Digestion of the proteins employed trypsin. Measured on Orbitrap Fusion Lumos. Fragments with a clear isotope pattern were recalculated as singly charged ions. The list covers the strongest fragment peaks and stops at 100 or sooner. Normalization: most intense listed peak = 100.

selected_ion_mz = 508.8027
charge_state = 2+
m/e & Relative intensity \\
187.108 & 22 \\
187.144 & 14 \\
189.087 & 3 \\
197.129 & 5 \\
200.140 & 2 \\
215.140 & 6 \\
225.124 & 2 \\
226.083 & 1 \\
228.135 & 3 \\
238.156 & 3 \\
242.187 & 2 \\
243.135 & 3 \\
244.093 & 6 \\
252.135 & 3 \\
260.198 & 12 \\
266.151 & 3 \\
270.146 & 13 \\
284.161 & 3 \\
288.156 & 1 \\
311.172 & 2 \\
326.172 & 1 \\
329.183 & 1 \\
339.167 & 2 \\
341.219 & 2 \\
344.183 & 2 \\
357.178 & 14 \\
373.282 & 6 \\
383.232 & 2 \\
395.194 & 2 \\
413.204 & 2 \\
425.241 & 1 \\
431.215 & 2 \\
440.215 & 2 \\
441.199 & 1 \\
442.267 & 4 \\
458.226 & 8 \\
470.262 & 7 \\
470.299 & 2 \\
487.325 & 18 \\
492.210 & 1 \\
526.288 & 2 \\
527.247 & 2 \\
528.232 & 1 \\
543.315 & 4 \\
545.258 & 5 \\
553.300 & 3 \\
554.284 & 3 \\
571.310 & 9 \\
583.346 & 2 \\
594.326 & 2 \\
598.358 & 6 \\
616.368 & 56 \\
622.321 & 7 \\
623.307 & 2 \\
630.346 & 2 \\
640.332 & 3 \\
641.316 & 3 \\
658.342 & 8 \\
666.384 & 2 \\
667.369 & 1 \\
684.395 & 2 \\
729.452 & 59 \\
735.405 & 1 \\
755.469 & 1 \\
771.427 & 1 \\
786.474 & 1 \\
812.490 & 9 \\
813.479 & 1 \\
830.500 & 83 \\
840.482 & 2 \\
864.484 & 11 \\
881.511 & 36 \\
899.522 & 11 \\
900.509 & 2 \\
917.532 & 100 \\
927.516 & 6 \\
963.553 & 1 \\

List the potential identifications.
  VSTLENILK, probability 99%

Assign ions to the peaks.
187.108 -> b2, 187.144 -> int TL-CO, 189.087 -> int ST, 197.129 -> int TL-H2O, 200.140 -> int NI-CO, 215.140 -> int TL, 225.124 -> int LE-H2O, 226.083 -> int EN-H2O, 228.135 -> int NI, 242.187 -> y2-H2O, 243.135 -> int LE, 244.093 -> int EN, 260.198 -> y2, 270.146 -> b3-H2O, 288.156 -> b3, 326.172 -> int TLE-H2O, 339.167 -> int LEN-H2O, 341.219 -> int NIL, 344.183 -> int TLE, 357.178 -> int LEN, 373.282 -> y3, 383.232 -> b4-H2O, 431.215 -> int STLE, 458.226 -> int TLEN, 470.262 -> int LENI, 470.299 -> y4-NH3, 487.325 -> y4, 598.358 -> y5-H2O, 616.368 -> y5, 729.452 -> y6, 812.490 -> y7-H2O, 813.479 -> y7-NH3, 830.500 -> y7, 899.522 -> y8-H2O, 900.509 -> y8-NH3, 917.532 -> y8

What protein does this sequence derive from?
Acetyl-CoA carboxylase (ACC1, Q00955), residues 806 to 814.

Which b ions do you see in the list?
b2 and b3.

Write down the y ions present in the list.
y2, y3, y4, y5, y6, y7 and y8.